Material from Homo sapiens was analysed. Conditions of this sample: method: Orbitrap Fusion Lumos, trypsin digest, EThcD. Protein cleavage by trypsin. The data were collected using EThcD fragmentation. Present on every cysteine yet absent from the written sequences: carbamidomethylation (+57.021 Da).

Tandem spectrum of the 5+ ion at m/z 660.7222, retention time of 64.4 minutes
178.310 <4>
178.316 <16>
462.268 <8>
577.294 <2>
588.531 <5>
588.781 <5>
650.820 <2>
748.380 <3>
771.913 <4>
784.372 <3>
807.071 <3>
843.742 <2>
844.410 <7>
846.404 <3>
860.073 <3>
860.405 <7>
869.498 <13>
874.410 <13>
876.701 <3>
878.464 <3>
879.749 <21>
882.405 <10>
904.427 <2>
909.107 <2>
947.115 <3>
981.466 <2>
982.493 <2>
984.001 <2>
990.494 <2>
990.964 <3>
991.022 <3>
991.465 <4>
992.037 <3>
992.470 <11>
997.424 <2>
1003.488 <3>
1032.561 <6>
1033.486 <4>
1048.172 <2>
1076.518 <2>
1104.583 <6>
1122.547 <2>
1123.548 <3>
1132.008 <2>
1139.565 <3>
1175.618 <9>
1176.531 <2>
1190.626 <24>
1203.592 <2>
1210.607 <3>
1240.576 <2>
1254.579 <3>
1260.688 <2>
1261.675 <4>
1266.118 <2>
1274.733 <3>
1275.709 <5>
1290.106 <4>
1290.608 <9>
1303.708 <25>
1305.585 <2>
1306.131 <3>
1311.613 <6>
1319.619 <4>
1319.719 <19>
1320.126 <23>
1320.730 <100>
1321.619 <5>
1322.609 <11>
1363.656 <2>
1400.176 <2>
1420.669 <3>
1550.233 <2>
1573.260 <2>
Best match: GKASTDTM(ox)GRPCLPWNSATVLQQTYHAHR
Match confidence: fairly confident
Mods: oxidation on M8 | Formula: C140H219N45O44S2 | Calculated mass: 3298.5724 Da | Matched intensity: 8% | Bond coverage: 7 of 28 | Protein match: Urokinase-type plasminogen activator (PLAU, P00749) | Protein positions: 80-108 | Species: Homo sapiens | Measured neutral mass: 3298.575 Da
Fragment matches: 462.27 c5, 577.29 c6, 748.38 z13++, 807.07 z20+++, 846.40 c15++, 882.41 c9, 947.12 z24+++, 1033.49 z27+++, 1048.17 c28+++